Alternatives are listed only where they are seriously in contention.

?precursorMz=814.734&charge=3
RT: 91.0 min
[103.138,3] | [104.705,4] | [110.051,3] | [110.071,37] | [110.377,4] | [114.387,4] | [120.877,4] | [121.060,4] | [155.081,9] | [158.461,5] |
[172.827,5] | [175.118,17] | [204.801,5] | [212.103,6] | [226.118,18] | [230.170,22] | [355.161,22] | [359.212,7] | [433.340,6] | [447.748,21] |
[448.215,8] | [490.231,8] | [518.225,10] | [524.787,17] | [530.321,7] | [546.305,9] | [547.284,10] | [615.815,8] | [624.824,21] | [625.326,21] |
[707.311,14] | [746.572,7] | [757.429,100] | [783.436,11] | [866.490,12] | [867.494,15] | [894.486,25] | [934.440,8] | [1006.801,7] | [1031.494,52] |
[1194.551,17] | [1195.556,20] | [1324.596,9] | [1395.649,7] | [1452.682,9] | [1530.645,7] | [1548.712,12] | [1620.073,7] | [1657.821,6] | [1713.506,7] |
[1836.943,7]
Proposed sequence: [TMT6plex]-ELGLDHPGAEYPNIC[Carbamidomethyl]VGTDR - secure, 99%
Modified residues: a TMT 6/10/11-plex tag on the N-terminus and carbamidomethylation on C15; Calculated mass: 2441.1848 Da; Cleavages seen: 11 of 19; From protein: Uridine phosphorylase 1 (UPP1, A0ABI7XSI2); Protein positions: 114-133; Order taken from the database: L2-D5, P7-G8, A9-E10, N13-I14, G17-D19
Fragment matches: 110.071 = Imm-H, 155.081 = internal PG, 175.118 = y(1), 212.103 = internal PN, 226.118 = internal PGA, 230.170 = intact tag, 355.161 = internal PGAE, 359.212 = b(1), 447.748 = b(6)++, 448.215 = y(4), 518.225 = internal PGAEY, 524.787 = b(8)++, 547.284 = y(5), 615.815 = b(10)-H2O++, 624.824 = b(10)++, 625.326 = b(10)++ 13C, 707.311 = y(6), 757.429 = b(5), 866.490 = a(6), 894.486 = b(6), 934.440 = y(8), 1031.494 = y(9), 1194.551 = y(10), 1195.556 = y(10) 13C, 1548.712 = y(14)

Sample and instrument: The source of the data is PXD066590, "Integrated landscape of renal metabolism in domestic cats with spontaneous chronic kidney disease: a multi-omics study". The analysed material came from Felis catus. Sample details: material: kidney medulla. Enzymatic digestion was performed using trypsin. Instrument | Orbitrap Fusion Lumos.